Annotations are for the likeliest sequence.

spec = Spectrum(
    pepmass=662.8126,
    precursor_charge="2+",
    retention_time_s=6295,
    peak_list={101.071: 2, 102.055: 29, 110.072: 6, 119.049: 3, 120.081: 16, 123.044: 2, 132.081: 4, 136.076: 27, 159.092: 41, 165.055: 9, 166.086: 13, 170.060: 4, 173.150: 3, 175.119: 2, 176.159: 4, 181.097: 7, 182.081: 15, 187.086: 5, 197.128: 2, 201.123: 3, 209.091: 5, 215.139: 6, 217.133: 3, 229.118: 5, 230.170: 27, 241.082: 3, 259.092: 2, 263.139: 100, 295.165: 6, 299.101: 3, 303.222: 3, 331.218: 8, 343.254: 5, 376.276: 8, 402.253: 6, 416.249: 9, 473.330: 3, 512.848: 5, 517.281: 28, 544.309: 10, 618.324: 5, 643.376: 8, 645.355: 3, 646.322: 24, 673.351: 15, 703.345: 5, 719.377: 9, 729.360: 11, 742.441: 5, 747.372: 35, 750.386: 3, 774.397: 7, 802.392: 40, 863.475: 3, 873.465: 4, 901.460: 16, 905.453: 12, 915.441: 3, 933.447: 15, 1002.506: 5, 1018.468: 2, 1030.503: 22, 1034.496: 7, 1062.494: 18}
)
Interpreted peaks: y1 +F at 166.086, y2 +P at 263.139, b1 +(+229.16)-T at 331.218, b2 +A at 402.253, b3 +D at 517.281, b4 +E at 646.322, b5 +T at 747.372, b6 +W at 933.447, b7 +E at 1062.494, b5-H2O at 729.360, b6-H2O at 915.441, a1 at 303.222, a4 at 618.324, a5 at 719.377, a6 at 905.453, a7 at 1034.496, Imm-E at 102.055, Imm-F at 120.081, Imm-W at 159.092, cleaved tag at 230.170
Proposed peptide: (+229.16)-TADETWEPF (90%)
Formula: C58[13C]4H86N11[15N]O20 | Precursor error: -6.0 ppm | Intensity explained: 57% | Specificity: one end was not made by the enzyme

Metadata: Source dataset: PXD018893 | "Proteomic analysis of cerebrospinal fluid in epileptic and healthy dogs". Species sampled: Canis lupus familiaris. Sample conditions: material: cerebrospinal fluid. Enzymatic digestion was performed using trypsin. Acquisition instrument: Q Exactive Plus.